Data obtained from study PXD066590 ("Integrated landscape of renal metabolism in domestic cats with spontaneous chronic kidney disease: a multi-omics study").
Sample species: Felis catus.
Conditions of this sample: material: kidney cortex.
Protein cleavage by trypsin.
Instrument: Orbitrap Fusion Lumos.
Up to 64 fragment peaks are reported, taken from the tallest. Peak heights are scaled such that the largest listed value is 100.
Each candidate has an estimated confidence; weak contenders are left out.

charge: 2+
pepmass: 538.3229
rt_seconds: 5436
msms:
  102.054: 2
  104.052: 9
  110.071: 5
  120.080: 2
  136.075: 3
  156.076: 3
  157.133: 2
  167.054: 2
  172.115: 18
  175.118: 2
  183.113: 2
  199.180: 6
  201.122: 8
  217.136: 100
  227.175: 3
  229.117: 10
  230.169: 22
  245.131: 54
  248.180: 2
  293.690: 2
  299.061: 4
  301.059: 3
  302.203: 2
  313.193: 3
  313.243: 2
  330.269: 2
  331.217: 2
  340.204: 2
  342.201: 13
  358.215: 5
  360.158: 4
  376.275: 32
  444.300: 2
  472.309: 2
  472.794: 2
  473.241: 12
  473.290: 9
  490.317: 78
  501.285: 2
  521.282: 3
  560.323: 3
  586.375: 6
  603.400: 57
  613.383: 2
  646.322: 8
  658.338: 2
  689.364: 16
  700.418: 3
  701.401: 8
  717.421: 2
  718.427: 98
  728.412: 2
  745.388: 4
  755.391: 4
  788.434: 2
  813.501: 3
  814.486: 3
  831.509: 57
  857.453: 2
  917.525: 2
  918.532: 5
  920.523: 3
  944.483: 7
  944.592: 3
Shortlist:
#1 MLLDLNK(tmt) [99%]
PTMs: a TMT 6/10/11-plex tag on K7
Molecular formula: C45[13C]4H87N10[15N]O13S
Theoretical neutral mass: 1074.6310 Da
Mass error: +0.2 ppm
Cleavages seen: 6 of 6
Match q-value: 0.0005
Residues whose order the peaks leave open: none
Fragment matches: M immonium at 104.052, int LL-CO at 199.180, int LD-CO at 201.122, a2 at 217.136, int LL at 227.175, int LD at 229.117, intact tag at 230.169, b2 at 245.131, b3-H2O at 340.204, int LLD at 342.201, b3 at 358.215, y1 at 376.275, y2-H2O at 472.309, b4 at 473.241, y2-NH3 at 473.290, y2 at 490.317, y3-NH3 at 586.375, y3 at 603.400, y4-H2O at 700.418, y4-NH3 at 701.401, y4 at 718.427, y5-H2O at 813.501, y5-NH3 at 814.486, y5 at 831.509, y6 at 944.592